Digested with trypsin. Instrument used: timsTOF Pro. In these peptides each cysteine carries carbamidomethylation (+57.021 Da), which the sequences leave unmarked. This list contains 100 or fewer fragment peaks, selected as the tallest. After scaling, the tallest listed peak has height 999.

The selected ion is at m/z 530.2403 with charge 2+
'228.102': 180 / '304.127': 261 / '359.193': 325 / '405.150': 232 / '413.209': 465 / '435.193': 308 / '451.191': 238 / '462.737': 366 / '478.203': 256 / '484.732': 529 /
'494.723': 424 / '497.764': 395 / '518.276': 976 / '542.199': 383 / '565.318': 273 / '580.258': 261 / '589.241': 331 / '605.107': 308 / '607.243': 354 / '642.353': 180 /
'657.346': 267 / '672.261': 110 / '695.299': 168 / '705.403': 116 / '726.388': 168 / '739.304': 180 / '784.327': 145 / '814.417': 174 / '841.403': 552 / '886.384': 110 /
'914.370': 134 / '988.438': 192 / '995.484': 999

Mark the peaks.
y4+: 518.276
y6+ +AH: 726.388
y7+ +D: 841.403
y8+ +M[+15.9949]: 988.438
y8++: 494.723
b4+: 405.150
b5+ +H: 542.199
b7+ +EI: 784.327
b5-CH4SO+: 478.203
b6-CH4SO+: 607.243

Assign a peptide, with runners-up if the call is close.
AM[+15.9949]DAHEIEK
Est. probability: 0.99

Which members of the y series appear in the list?
y4, y6, y7 and y8.

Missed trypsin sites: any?
No missed sites.